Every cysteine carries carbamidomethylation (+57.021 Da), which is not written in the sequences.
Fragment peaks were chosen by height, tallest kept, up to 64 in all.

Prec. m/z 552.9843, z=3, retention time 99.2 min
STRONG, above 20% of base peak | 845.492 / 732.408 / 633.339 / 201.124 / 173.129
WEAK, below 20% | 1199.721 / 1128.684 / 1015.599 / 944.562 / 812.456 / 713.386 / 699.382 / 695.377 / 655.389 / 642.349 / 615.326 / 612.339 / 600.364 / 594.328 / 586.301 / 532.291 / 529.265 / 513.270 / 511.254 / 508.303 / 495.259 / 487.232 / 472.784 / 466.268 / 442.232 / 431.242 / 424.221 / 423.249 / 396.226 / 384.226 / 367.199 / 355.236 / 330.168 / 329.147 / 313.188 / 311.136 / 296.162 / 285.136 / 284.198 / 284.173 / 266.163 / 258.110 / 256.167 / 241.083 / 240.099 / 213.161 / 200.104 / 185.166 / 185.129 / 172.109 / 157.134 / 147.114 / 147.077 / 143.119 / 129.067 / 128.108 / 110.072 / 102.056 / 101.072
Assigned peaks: y1 +K 147.114, y2 +H 284.173, y3 +F 431.242, y4 +T 532.291, y5 +T 633.339, y6 +V 732.408, y7 +L 845.492, y7++ 423.249, y8 +V 944.562, y8++ 472.784, y9 +A 1015.599, y9++ 508.303, y10 +L 1128.684, y11 +A 1199.721, y11++ 600.364, b2 +SL 201.124, b3 +E 330.168, b5 +QA 529.265, b6 +L 642.349, b7 +A 713.386, b8 +V 812.456, y2-H2O 266.163, y5-H2O 615.326, y12-H2O++ 655.389, b5-H2O 511.254, b7-H2O 695.377, a2 173.129, internal AL-CO 157.134, internal QA-CO 172.109, internal AL 185.129, internal VL-CO 185.166, internal QA 200.104, internal VL 213.161, internal EQ-H2O 240.099, internal ALA 256.167, internal EQ 258.110, internal LAV 284.198, internal FH 285.136, internal EQA-H2O 311.136, internal QAL 313.188, internal EQA 329.147, internal ALAV 355.236, internal QALA 384.226, internal LEQA 442.232, internal TTFH 487.232, immonium Q 101.072, immonium E 102.056, immonium H 110.072
Proposed peptide: SLEQALAVLVTTFHK 99%
Molecular formula: C76H125N19O22
Protein: Protein S100-A2 (S100A2, P29034)
Protein positions: 5-19
Order not shown by the fragments: S1-L2

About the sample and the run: The sample was sourced from Homo sapiens. Experimental condition: material: saliva; clinical group: healthy; fraction: 5. Ions fragmented via HCD.